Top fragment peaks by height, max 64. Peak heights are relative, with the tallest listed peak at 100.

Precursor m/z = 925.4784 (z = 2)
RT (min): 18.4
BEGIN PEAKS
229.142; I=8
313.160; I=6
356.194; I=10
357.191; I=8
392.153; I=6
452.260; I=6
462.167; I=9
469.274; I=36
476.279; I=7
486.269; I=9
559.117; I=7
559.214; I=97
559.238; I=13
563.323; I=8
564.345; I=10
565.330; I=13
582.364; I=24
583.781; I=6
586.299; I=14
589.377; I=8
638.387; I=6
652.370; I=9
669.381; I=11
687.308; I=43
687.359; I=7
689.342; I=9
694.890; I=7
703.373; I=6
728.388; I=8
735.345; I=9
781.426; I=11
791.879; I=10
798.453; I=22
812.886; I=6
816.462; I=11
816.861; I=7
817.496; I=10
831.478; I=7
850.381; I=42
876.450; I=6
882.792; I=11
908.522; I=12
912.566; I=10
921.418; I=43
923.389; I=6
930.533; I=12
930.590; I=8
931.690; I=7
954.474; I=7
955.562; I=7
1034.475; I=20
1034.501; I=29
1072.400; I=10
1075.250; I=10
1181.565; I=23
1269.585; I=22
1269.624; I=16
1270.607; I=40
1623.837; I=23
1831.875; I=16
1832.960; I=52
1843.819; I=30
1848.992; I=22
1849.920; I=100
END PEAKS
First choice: QVQLISFIAYKPPGC(cam)E [99%]
Modifications: carbamidomethylation on C15
Elemental formula: C85H132N20O24S
Precursor error: -1.2 ppm
Explained intensity: 41%
Backbone bonds with an ion: 10 of 15
Neutral mass: 1848.942 Da
Order not shown by the fragments: Q1-Q3, P13-E16
Peak identities:
  356.194 b3
  462.167 y4
  469.274 b4
  486.269 internal YKPP
  559.214 y5
  564.345 b5-H2O
  565.330 b5-NH3
  582.364 b5
  652.370 b6-NH3
  669.381 b6
  687.308 y6
  694.890 b12²⁺
  798.453 b7-H2O
  816.462 b7
  850.381 y7
  921.418 y8
  1034.501 y9
  1181.565 y10

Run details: Organism: Oryza sativa. Recorded for this sample: strain: Zhonghua 11; genotype: pAct::DNR1-Flag transgenic; treatment: anti-Flag co-immunoprecipitation of DNR1-Flag; extract: anti-Flag immunoprecipitate, gel band. Digest: trypsin. Acquisition: CID on autoflex.